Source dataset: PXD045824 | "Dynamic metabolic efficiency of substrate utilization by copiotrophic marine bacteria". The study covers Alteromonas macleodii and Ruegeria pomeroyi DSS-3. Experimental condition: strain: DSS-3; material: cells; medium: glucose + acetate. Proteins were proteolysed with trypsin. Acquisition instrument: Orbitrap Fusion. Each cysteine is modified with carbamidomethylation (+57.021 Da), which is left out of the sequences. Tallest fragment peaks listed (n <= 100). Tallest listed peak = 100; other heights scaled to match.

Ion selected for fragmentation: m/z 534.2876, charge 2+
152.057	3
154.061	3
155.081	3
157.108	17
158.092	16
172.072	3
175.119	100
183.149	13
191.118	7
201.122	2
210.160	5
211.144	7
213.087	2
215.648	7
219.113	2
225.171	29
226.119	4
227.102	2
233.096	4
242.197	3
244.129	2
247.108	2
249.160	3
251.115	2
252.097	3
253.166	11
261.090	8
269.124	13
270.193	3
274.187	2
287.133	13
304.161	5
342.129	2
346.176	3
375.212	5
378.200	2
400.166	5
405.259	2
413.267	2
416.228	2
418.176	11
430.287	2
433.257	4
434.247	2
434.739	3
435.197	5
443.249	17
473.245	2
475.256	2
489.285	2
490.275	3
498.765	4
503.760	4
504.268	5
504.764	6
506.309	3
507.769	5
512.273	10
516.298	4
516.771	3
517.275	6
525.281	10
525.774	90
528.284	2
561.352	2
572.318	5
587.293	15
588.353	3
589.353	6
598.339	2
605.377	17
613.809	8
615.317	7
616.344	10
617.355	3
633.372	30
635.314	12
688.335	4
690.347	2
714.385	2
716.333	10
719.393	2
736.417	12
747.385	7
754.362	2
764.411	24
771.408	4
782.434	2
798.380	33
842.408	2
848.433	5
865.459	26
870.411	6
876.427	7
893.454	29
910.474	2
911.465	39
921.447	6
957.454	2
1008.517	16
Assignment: RLYTVMER
Match confidence: 99%
Modified residues: none | Monoisotopic mass: 1066.5593 Da | Error: +1.2 ppm | Matched intensity: 63% | Backbone bonds with an ion: 6 of 7 | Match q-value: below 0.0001 | Species: Ruegeria pomeroyi | Precursor neutral mass: 1066.561 Da | Residues whose order the peaks leave open: T4-V5
Ion assignments:
m/z 157.11: y1-H2O
m/z 158.09: y1-NH3
m/z 175.12: y1
m/z 201.12: internal-TV
m/z 233.10: internal-ME-CO
m/z 242.20: a2
m/z 253.17: b2-NH3
m/z 261.09: internal-ME
m/z 270.19: b2
m/z 287.13: y2-NH3
m/z 304.16: y2
m/z 378.20: internal-LYT
m/z 405.26: a3
m/z 416.23: b3-NH3
m/z 418.18: y3-NH3
m/z 433.26: b3
m/z 435.20: y3
m/z 516.30: b4-H2O
m/z 517.28: b4-NH3
m/z 525.28: precursor-H2O++
m/z 525.77: precursor-NH3++
m/z 605.38: a5
m/z 616.34: b5-NH3
m/z 633.37: b5
m/z 635.31: y5
m/z 736.42: a6
m/z 747.39: b6-NH3
m/z 764.41: b6
m/z 798.38: y6
m/z 865.46: a7
m/z 876.43: b7-NH3
m/z 893.45: b7
m/z 911.47: y7